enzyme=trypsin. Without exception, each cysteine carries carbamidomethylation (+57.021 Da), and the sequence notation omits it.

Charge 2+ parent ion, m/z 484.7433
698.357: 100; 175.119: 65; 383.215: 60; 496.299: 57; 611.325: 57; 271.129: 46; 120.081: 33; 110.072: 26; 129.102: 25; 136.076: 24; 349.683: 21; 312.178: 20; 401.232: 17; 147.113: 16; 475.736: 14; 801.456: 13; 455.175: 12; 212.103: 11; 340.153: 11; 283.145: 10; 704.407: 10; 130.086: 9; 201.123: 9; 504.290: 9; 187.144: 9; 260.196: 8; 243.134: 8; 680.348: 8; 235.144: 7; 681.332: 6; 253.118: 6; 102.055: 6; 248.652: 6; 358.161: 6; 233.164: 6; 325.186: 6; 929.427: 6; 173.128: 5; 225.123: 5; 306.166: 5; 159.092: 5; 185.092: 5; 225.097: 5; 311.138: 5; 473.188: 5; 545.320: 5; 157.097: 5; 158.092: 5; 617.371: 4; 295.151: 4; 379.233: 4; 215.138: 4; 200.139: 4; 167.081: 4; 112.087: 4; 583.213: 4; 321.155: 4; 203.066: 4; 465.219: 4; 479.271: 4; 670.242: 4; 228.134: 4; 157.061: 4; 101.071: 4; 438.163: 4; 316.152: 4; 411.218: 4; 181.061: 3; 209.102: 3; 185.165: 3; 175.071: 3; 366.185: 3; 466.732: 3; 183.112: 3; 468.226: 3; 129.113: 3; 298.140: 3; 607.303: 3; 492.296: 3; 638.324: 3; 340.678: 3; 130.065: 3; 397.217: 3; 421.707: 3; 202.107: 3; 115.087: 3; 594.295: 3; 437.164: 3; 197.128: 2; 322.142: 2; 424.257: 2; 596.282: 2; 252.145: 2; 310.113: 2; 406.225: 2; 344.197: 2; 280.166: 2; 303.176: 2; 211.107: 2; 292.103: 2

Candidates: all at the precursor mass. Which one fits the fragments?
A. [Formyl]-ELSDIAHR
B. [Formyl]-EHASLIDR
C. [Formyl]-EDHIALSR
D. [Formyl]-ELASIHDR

Best fit: A
Matched b and y ion counts: 13 for A, 2 for B, 2 for C and 5 for D.

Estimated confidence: fairly high
Annotated peaks: 175.119 = y1; 312.178 = y2; 383.215 = y3; 496.299 = y4; 248.652 = y4^2; 611.325 = y5; 306.166 = y5^2; 698.357 = y6; 349.683 = y6^2; 406.225 = y7^2; 271.129 = b2; 358.161 = b3; 473.188 = b4; 158.092 = y1-NH3; 295.151 = y2-NH3; 366.185 = y3-NH3; 479.271 = y4-NH3; 594.295 = y5-NH3; 680.348 = y6-H2O; 681.332 = y6-NH3; 340.678 = y6-H2O^2; 397.217 = y7-H2O^2; 253.118 = b2-H2O; 340.153 = b3-H2O; 455.175 = b4-H2O; 243.134 = a2; 475.736 = parent-H2O^2; 173.128 = LS-CO internal; 175.071 = SD-CO internal; 183.112 = LS-H2O internal; 201.123 = LS internal; 203.066 = SD internal; 209.102 = AH internal; 298.140 = LSD-H2O internal; 316.152 = LSD internal; 102.055 = imm. E; 110.072 = imm. H; 112.087 = imm. R-NH3; 129.113 = imm. R